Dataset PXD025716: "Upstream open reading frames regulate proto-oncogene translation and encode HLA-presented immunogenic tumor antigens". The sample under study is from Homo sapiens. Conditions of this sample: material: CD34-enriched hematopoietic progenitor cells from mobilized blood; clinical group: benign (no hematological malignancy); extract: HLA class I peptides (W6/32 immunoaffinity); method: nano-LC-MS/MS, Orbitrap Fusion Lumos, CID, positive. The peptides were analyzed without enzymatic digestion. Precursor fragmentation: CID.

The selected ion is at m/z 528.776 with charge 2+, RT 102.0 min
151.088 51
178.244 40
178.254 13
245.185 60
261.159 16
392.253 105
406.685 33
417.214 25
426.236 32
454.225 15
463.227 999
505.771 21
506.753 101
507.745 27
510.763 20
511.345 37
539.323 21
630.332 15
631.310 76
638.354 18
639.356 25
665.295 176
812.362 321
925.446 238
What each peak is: 812.362 = b7 | 925.446 = b8 | 665.295 = b6 | 392.253 = y3 | 245.185 = y2 | 539.323 = y4
Candidate: MIGSEFFLL
Confidence: 55%
Other possibilities: VM[Oxidation]PSSFFLL (35%)